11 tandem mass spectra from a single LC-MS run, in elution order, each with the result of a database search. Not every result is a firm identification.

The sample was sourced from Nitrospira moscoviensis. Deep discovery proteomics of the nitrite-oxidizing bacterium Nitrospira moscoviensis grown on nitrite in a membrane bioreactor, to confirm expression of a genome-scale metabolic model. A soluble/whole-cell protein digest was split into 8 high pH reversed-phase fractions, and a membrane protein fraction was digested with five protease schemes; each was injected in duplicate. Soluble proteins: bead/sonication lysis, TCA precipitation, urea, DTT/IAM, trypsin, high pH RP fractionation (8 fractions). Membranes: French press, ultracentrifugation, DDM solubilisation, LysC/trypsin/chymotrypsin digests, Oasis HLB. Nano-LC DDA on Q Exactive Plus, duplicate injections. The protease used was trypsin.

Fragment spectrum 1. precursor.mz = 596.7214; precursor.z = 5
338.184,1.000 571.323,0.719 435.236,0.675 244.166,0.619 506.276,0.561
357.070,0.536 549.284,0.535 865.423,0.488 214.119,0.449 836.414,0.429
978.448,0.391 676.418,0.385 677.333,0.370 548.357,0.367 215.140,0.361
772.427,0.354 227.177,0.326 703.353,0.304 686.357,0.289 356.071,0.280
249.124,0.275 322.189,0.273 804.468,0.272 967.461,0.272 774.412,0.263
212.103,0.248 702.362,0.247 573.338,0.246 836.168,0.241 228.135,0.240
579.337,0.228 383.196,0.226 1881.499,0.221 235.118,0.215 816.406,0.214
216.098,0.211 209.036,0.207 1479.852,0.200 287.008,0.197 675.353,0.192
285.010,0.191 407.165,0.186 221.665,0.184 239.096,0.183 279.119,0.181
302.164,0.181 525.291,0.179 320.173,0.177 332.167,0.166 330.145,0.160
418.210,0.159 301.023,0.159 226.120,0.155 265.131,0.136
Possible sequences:
- TVHPAPPASTKVHGKTYVLQTSQNPYR selected as M+2 (prob. 0.85)
- anything else (prob. 0.15)
Calculated mass: 2976.5570 Da
Explained intensity: 26%
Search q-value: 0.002
From protein: Putative monohem cytochrome c (NITMOv2_3641, A0A0K2GGE8)
Peak annotations: {"338.184": "b3", "435.236": "b4", "506.276": "b5", "549.284": "y4", "865.423": "y7", "677.333": "y5", "302.164": "b6^2", "320.173": "b3-H2O", "330.145": "internal SQN", "418.210": "y3-NH3"}

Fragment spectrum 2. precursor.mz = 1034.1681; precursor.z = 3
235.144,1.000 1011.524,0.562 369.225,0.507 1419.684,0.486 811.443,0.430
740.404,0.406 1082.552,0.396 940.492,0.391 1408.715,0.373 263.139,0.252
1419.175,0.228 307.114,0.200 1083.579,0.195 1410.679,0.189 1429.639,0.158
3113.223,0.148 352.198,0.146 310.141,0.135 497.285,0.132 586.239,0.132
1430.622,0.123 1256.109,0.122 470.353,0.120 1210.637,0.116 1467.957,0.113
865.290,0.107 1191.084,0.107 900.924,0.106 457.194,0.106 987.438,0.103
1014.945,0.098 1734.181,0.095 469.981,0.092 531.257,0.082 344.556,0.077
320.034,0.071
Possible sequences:
- YVPTEEEMNRGKQEPTQAAEAGSVQPPR selected as M+1 (prob. 0.85)
- anything else (prob. 0.15)
Calculated mass: 3098.4727 Da
Explained intensity: 72%
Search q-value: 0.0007
From protein: Putative NHL repeat protein (NITMOv2_1342, A0A0K2G9Z7)
Peak annotations: {"235.144": "a2", "1011.524": "y10", "369.225": "y3", "1419.684": "y26^2 M+1", "811.443": "y8", "740.404": "y7", "1082.552": "y11", "940.492": "y9", "1408.715": "y14", "263.139": "b2", "1419.175": "y26^2", "1410.679": "y26-NH3^2", "352.198": "y3-NH3", "497.285": "y4", "586.239": "internal PTEEE", "1191.084": "y22^2", "457.194": "internal PTEE"}

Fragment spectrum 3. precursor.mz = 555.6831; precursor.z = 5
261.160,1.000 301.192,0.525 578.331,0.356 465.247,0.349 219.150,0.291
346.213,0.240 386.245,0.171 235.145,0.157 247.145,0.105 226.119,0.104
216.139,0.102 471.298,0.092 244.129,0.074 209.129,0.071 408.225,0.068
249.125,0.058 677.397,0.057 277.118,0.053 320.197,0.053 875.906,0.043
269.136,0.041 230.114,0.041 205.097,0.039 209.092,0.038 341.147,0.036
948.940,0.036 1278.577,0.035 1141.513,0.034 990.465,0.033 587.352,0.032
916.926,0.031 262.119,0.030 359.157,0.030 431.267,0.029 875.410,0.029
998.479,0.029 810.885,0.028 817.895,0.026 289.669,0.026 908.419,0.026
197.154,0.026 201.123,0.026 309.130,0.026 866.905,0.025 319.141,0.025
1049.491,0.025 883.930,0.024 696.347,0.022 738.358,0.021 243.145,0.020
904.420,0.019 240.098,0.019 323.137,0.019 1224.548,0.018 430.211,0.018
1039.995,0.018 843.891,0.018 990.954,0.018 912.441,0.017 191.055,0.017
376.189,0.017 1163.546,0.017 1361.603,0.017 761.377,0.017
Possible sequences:
- VFETQIHGKRFEMYNDTVLGFNK selected as M+1 (prob. 0.85)
- anything else (prob. 0.15)
Calculated mass: 2772.3694 Da
Explained intensity: 56%
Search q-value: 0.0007
Peak annotations: {"261.160": "y2", "578.331": "y5", "465.247": "y4", "219.150": "a2", "247.145": "b2", "244.129": "y2-NH3", "408.225": "y3", "249.125": "internal FE-CO", "677.397": "y6", "277.118": "internal FE", "875.906": "b14-NH3^2 M+1", "230.114": "internal TQ", "205.097": "internal GF", "341.147": "internal ETQ-H2O", "262.119": "internal FN", "359.157": "internal ETQ", "875.410": "b14-NH3^2", "998.479": "b16^2", "289.669": "y5^2", "201.123": "internal TV", "319.141": "internal GFN", "883.930": "b14^2", "243.145": "y2-H2O", "1039.995": "b17-H2O^2", "912.441": "b8", "376.189": "b3"}

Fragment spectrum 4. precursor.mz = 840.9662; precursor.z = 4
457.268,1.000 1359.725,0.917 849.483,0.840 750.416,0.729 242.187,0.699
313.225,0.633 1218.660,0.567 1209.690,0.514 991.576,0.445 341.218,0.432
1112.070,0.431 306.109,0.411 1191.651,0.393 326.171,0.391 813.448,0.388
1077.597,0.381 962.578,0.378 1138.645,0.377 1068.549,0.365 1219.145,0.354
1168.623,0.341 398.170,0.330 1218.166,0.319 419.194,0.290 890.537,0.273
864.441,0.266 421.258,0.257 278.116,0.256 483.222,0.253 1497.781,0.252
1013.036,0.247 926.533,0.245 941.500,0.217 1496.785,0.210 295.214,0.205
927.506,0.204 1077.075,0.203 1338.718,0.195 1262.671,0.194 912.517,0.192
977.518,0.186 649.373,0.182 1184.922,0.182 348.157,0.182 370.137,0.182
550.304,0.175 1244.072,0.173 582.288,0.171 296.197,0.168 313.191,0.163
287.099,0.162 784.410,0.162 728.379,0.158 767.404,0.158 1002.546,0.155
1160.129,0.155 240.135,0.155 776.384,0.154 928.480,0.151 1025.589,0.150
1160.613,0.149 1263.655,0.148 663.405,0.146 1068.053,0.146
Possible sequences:
- IKAIN[Deamidated]GNTIVLAQGLKNDHPANDIVTVEFVR (prob. 0.80)
- IKAINGN[Deamidated]TIVLAQGLKNDHPANDIVTVEFVR (prob. 0.15)
From protein: Plastocyanin-like domain-containing protein (NITMOv2_3660, A0A0K2GHG0)
Peak annotations for the first candidate: {"1359.725": "y12", "849.483": "y7", "750.416": "y6", "242.187": "b2", "313.225": "b3", "1218.660": "y22^2 M+1", "1112.070": "y20^2", "1191.651": "y10", "813.448": "b8", "1077.597": "y9", "962.578": "y8", "1068.549": "y19-NH3^2 M+1", "1168.623": "y21^2", "398.170": "internal PAND", "1218.166": "y22^2", "421.258": "y3", "1497.781": "y13 M+1", "926.533": "b9", "1496.785": "y13", "295.214": "b3-H2O", "1077.075": "b21-NH3^2", "1262.671": "y11", "649.373": "y5", "550.304": "y4", "296.197": "b3-NH3", "287.099": "internal N[Deamidated]GN", "1160.129": "y21-NH3^2", "1025.589": "b10", "1068.053": "y19-NH3^2"}

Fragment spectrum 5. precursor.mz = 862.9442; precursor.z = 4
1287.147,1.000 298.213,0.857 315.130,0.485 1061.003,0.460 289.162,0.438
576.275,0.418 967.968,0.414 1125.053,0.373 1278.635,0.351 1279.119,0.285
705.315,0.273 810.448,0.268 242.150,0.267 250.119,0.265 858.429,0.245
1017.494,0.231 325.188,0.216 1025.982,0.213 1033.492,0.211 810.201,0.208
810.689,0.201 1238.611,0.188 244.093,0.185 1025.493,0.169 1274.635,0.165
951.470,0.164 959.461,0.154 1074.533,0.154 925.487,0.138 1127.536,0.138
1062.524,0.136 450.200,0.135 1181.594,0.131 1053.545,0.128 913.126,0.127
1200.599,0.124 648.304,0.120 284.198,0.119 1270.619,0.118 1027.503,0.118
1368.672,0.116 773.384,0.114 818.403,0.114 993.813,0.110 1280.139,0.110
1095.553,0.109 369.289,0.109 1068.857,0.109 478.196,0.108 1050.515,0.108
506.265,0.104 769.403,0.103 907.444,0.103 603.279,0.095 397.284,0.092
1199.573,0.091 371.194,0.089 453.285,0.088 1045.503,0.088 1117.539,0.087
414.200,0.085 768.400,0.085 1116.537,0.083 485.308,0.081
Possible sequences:
- LIAVAENYPNLKADQNFRDLQSQLEGTENR selected as M+2 (prob. 0.90)
- LIAVAEN[Deamidated]YPNLKADQNFRDLQSQLEGTENR selected as M+1 (prob. 0.10)
Calculated mass: 3445.7226 Da
Explained intensity: 67%
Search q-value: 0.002
From protein: LemA family protein (NITMOv2_4640, A0A0K2GJ93)
Peak annotations for the first candidate: {"1287.147": "y22^2", "298.213": "b3", "315.130": "internal AEN", "1061.003": "y18^2", "289.162": "y2", "576.275": "y5", "967.968": "y16^2", "1125.053": "y19^2", "1278.635": "y22-NH3^2", "705.315": "y6", "242.150": "internal LQ", "858.429": "y22^3", "1017.494": "y26^3", "325.188": "internal PNL", "1033.492": "y9", "1238.611": "y21^2", "244.093": "internal EN", "1025.493": "y17^2", "1274.635": "y11", "959.461": "y16-NH3^2", "1181.594": "y20^2", "284.198": "internal IAV", "1368.672": "y23^2", "773.384": "y13^2", "818.403": "y7", "993.813": "y25^3", "369.289": "a4", "478.196": "internal AENY", "1050.515": "y27^3", "397.284": "b4", "371.194": "internal QLE", "453.285": "internal PNLK", "414.200": "internal VAEN", "1116.537": "y19-NH3^2"}

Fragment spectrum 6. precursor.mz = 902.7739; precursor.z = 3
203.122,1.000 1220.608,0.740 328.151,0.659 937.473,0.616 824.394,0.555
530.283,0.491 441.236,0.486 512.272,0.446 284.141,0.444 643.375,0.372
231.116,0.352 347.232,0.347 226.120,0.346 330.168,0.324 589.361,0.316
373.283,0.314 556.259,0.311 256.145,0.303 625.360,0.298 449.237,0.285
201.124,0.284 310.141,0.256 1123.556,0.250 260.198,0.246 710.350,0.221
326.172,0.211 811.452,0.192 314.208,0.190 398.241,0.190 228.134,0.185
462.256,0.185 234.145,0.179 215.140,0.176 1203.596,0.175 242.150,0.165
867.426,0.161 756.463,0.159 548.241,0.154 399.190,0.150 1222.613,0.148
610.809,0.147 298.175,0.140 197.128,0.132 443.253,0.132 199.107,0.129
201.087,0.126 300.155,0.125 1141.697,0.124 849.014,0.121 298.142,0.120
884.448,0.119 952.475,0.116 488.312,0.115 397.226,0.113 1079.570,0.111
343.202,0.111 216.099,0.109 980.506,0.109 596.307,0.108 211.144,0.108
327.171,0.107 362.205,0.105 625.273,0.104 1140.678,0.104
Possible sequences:
- MVAETM[Oxidation]VKESLSYPWLNNFSQSK selected as M+1 (prob. 0.85)
- anything else (prob. 0.15)
Calculated mass: 2704.2877 Da
Explained intensity: 37%
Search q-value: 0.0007
From protein: Penicillin-binding protein activator LpoB (NITMOv2_3177, A0A0K2GF46)
Peak annotations: {"203.122": "a2", "1220.608": "y10", "937.473": "y8", "824.394": "y7", "284.141": "b3-H2O", "231.116": "b2", "330.168": "internal ESL", "449.237": "y4", "1123.556": "y9", "710.350": "y6", "234.145": "y2", "1203.596": "y10-NH3", "610.809": "y10^2", "300.155": "internal VAE", "397.226": "internal PWL", "596.307": "y5", "362.205": "y3"}

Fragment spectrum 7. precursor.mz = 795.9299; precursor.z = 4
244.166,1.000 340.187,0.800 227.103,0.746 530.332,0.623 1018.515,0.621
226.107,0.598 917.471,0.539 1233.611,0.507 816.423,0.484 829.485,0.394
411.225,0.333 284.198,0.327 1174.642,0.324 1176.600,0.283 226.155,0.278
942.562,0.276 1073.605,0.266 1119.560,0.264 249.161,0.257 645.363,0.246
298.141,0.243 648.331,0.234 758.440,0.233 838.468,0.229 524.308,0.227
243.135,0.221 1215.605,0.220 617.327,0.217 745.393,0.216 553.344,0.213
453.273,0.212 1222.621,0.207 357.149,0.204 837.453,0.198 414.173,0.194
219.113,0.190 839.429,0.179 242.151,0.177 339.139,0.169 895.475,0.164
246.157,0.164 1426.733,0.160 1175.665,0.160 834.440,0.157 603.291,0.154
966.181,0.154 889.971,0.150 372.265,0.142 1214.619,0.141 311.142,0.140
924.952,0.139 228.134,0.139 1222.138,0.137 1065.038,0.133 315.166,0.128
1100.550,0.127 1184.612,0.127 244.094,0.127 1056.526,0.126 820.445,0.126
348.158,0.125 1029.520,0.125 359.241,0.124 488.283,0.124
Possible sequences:
- VIAPELLGKEAFDQAAVDHTMIALDGTKPK selected as M+2 (prob. 0.98)
Calculated mass: 3177.6744 Da
Explained intensity: 44%
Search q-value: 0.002
From protein: Enolase (eno, A0A0K2GFS9)
Peak annotations: {"244.166": "y2", "340.187": "internal PEL", "530.332": "y5", "829.485": "y8", "411.225": "internal IAPE", "284.198": "b3", "1174.642": "y11", "226.155": "y2-H2O", "942.562": "y9", "1073.605": "y10", "645.363": "y6", "298.141": "internal APE", "758.440": "y7", "453.273": "internal PELL", "242.151": "internal AAV", "1426.733": "y13", "834.440": "y16^2", "889.971": "y17-NH3^2", "372.265": "y3", "1222.138": "y23^2", "1065.038": "y20^2", "315.166": "internal GKE", "1184.612": "y22-H2O^2", "1056.526": "y20-NH3^2", "348.158": "internal EAF", "1029.520": "y19^2"}

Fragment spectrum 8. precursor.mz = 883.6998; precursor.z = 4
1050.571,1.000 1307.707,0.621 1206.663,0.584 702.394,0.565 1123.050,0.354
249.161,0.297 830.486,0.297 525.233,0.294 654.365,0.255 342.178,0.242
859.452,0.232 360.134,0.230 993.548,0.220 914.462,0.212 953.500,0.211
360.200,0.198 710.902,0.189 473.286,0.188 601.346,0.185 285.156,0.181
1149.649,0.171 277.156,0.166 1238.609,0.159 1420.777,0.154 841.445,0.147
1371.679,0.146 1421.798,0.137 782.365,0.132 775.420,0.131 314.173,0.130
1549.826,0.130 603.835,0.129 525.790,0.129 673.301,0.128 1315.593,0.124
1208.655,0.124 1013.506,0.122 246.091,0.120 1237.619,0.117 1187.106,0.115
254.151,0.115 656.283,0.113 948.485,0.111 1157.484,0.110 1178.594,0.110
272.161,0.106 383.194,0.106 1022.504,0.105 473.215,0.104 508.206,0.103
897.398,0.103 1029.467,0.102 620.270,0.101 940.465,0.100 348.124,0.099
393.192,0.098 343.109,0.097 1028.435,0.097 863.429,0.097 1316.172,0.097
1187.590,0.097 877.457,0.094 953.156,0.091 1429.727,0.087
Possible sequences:
- AELNNMVQGVTKGYEQSMEITGVGYKTQIQGR selected as M+2 (prob. 0.95)
- AELNNMVQ[Deamidated]GVTKGYEQSMEITGVGYKTQIQGR selected as M+1 (prob. 0.05)
Calculated mass: 3528.7341 Da
Explained intensity: 68%
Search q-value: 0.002
From protein: Large ribosomal subunit protein uL6 (rplF, A0A0K2G9V7)
Peak annotations for the first candidate: {"1050.571": "y9", "1307.707": "y12", "1206.663": "y11", "702.394": "y6", "1123.050": "y20^2", "830.486": "y7", "525.233": "b5-NH3", "654.365": "y12^2", "342.178": "internal LNN", "360.134": "internal NNM", "993.548": "y8", "360.200": "y3", "710.902": "y13^2", "473.286": "y4", "601.346": "y5", "285.156": "internal VQG", "1149.649": "y10", "1420.777": "y13", "775.420": "y14^2", "314.173": "b3", "1549.826": "y14", "603.835": "y11^2", "525.790": "y9^2", "673.301": "b6", "246.091": "internal NM", "1237.619": "y22^2", "1187.106": "y21^2", "254.151": "internal ITG-H2O", "656.283": "b6-NH3", "948.485": "y17^2", "1178.594": "y21-NH3^2", "272.161": "internal ITG", "508.206": "internal YEQS", "348.124": "internal SME", "877.457": "y24^3", "953.156": "y26^3"}

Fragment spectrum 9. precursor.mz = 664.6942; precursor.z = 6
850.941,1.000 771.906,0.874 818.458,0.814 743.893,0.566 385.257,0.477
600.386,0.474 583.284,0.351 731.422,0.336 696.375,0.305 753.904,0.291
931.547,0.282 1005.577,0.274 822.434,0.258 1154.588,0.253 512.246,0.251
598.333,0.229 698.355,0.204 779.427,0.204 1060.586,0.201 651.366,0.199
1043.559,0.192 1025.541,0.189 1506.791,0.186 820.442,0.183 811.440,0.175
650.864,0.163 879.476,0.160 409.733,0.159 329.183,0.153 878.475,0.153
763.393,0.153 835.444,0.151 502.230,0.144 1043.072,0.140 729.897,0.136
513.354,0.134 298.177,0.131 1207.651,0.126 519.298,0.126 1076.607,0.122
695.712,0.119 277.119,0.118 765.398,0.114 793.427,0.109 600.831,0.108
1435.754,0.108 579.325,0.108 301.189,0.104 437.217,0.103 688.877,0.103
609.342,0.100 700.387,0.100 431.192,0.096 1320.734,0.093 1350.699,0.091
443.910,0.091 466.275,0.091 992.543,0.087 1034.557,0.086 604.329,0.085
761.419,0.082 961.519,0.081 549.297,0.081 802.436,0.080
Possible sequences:
- SAPNRTALLRDYQVDPVTGAVLHADLFEISMSKPIR selected as M+2 (prob. 0.99)
Calculated mass: 3980.0942 Da
Explained intensity: 57%
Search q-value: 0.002
From protein: Large ribosomal subunit protein bL25 (rplY, A0A0K2G7Z5)
Peak annotations: {"850.941": "b15^2", "818.458": "y7", "743.893": "b13^2", "385.257": "y3", "600.386": "y5", "731.422": "y6", "753.904": "y13^2", "931.547": "y8", "822.434": "y14^2", "598.333": "b11^2", "698.355": "b7", "1060.586": "y9", "1043.559": "y9-NH3", "1506.791": "y13", "811.440": "b8", "409.733": "y7^2", "329.183": "internal VTGA", "1043.072": "y19^2", "513.354": "y4", "298.177": "internal PVT", "1207.651": "y10", "695.712": "y19^3", "277.119": "internal FE", "793.427": "b14^2", "1435.754": "y12", "437.217": "internal LHAD", "1320.734": "y11", "466.275": "y8^2", "992.543": "y18^2", "1034.557": "y19-NH3^2", "604.329": "y10^2"}

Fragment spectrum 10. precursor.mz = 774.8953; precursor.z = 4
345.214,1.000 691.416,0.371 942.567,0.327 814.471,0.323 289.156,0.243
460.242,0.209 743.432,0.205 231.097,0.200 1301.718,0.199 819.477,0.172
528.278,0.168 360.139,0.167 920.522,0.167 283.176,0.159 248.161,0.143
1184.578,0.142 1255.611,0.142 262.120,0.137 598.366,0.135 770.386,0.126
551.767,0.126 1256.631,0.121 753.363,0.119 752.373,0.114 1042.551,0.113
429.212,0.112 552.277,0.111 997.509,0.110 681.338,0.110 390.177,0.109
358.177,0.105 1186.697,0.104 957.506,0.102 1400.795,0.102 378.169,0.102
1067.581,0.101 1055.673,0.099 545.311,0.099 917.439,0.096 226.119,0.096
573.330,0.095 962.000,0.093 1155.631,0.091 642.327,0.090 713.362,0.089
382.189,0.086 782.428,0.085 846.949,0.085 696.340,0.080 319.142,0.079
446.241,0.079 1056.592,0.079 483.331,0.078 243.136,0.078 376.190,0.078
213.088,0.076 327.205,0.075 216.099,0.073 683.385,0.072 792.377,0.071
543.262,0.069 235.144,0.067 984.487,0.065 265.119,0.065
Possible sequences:
- ADKNVNAGFNAATEEYVDMIKAGIIDPTK selected as M+1 (prob. 0.99)
Calculated mass: 3094.5281 Da
Explained intensity: 61%
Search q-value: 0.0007
From protein: Chaperonin GroEL (groEL, A0A0K2G9S5)
Peak annotations: {"345.214": "y3", "942.567": "y9", "814.471": "y8", "460.242": "y4", "743.432": "y7", "231.097": "internal TE", "1301.718": "y12", "528.278": "b5", "360.139": "internal TEE", "248.161": "y2", "262.120": "internal FN", "770.386": "b8", "551.767": "b11^2", "753.363": "b8-NH3", "752.373": "b8-H2O", "429.212": "b4", "997.509": "y18^2", "390.177": "internal NAGF", "358.177": "internal DKN", "1186.697": "y11", "1400.795": "y13", "378.169": "internal YVD", "917.439": "b9", "573.330": "y5", "962.000": "y17^2", "642.327": "b6", "713.362": "b7", "782.428": "y14^2", "846.949": "y15^2", "696.340": "b7-NH3", "319.142": "internal GFN", "213.088": "internal DP", "327.205": "y3-H2O", "543.262": "b11-NH3^2"}

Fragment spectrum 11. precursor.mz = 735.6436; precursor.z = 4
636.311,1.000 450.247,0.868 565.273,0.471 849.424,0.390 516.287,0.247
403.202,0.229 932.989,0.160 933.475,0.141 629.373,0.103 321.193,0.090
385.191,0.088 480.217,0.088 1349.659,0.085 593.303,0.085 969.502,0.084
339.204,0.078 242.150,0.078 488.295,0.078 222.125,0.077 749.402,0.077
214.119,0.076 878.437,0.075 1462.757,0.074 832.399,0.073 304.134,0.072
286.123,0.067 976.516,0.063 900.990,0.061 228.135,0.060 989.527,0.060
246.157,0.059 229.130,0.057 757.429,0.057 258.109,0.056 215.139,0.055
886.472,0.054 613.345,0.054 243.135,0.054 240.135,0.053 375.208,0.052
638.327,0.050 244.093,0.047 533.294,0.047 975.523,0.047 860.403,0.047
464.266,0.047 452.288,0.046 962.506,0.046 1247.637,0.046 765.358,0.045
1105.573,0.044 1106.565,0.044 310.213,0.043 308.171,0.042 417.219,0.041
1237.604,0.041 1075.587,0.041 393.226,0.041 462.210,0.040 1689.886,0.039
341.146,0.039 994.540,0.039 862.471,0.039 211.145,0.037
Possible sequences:
- [Formyl]-M[Oxidation]KVILQETLEGVGHLGDLINVADGFAR (prob. 0.85)
- M[Oxidation]K[Formyl]VILQETLEGVGHLGDLINVADGFAR (prob. 0.05)
Calculated mass: 2938.5222 Da
Error: +7.8 ppm
Explained intensity: 76%
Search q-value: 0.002
From protein: Large ribosomal subunit protein bL9 (rplI, A0A0K2G6G8)
Peak annotations for the first candidate: {"636.311": "y6", "450.247": "y4", "565.273": "y5", "849.424": "y8", "516.287": "b4", "403.202": "b3", "932.989": "b17^2", "629.373": "b5", "385.191": "b3-H2O", "969.502": "b8-H2O", "339.204": "b3-CH4SO", "242.150": "internal LQ", "488.295": "a4", "749.402": "y14^2", "214.119": "internal NV", "832.399": "y8-NH3", "304.134": "b2", "286.123": "b2-H2O", "228.135": "internal IN", "989.527": "b18^2", "246.157": "y2", "229.130": "y2-NH3", "757.429": "b6", "258.109": "internal QE", "215.139": "internal TL", "886.472": "b7", "243.135": "internal LE", "240.135": "b2-CH4SO", "375.208": "a3", "244.093": "internal ADG", "452.288": "b4-CH4SO", "962.506": "y9", "1247.637": "y12", "308.171": "internal GHL", "1075.587": "y10", "393.226": "y3"}